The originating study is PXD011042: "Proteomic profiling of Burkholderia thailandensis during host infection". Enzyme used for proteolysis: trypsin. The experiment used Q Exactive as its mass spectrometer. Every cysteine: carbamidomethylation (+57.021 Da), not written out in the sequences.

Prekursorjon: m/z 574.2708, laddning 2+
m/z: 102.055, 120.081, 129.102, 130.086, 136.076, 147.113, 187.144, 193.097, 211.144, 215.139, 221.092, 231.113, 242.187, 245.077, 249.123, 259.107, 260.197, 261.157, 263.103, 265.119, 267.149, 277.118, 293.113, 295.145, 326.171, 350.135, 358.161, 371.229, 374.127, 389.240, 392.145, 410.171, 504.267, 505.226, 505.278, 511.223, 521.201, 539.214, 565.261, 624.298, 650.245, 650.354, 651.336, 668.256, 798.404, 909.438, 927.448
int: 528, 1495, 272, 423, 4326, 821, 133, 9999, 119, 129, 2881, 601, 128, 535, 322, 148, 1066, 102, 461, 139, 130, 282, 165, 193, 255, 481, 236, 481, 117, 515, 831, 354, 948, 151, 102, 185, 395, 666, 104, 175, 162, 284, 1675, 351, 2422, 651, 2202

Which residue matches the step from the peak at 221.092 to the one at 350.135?
The spacing comes out at 129.043. That corresponds to glutamate (E), residue mass 129.043.

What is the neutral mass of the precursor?
Neutral mass = 2 × (m/z − 1.00728) = 1146.527 Da.

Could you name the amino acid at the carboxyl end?
K (lysine).

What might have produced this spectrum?
- GYEFFDEIK | very strong, 99%

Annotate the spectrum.
147.113 y1 | 260.197 y2 | 389.240 y3 | 504.267 y4 | 651.336 y5 | 326.171 y5++ | 798.404 y6 | 927.448 y7 | 221.092 b2 | 350.135 b3 | 129.102 y1-H2O | 130.086 y1-NH3 | 242.187 y2-H2O | 371.229 y3-H2O | 909.438 y7-H2O | 193.097 a2 | 565.261 precursor-H2O++ | 245.077 DE internal | 249.123 EF-CO internal | 259.107 EF-H2O internal | 263.103 FD internal | 265.119 YE-CO internal | 267.149 FF-CO internal | 277.118 EF internal | 293.113 YE internal | 295.145 FF internal | 358.161 DEI internal | 392.145 FDE internal | 410.171 FFD internal | 505.226 FDEI internal | 539.214 EFFD internal | 102.055 Imm-E | 120.081 Imm-F | 136.076 Imm-Y